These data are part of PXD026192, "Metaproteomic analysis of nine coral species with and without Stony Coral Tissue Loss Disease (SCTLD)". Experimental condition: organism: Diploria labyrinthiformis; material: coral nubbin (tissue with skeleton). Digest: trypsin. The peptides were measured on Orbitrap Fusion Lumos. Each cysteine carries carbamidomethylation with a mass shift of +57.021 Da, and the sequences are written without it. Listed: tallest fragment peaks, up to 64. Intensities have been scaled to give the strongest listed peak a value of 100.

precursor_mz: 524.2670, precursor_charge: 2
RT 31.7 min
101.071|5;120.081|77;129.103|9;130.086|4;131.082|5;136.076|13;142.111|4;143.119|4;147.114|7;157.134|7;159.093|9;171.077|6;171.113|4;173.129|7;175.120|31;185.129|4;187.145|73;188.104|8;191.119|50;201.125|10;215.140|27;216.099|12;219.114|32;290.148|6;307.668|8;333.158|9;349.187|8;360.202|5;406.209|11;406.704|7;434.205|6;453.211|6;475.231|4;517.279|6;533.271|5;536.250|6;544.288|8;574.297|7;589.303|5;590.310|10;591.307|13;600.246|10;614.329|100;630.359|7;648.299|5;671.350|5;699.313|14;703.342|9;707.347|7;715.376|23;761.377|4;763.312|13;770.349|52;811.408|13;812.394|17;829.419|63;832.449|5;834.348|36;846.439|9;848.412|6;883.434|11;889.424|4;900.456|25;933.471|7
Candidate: FANTPNLDR
Posterior probability: 0.99
Modifications: none
Molecular formula: C45H70N14O15
Error: +4.7 ppm
Share of listed intensity explained: 53%
Bonds covered: 7 of 8
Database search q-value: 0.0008
Order not shown by the fragments: N6-L7
Ion assignments: 175.12 (y(1)); 290.15 (y(2)); 517.28 (y(4)); 614.33 (y(5)); 307.67 (y(5)++); 715.38 (y(6)); 829.42 (y(7)); 900.46 (y(8)); 219.11 (b(2)); 333.16 (b(3)); 434.21 (b(4)); 349.19 (y(6)-H2O++); 811.41 (y(7)-H2O); 812.39 (y(7)-NH3); 406.21 (y(7)-H2O++); 406.70 (y(7)-NH3++); 883.43 (y(8)-NH3); 191.12 (a(2)); 188.10 (int. NT-CO); 216.10 (int. NT); 120.08 (immonium F)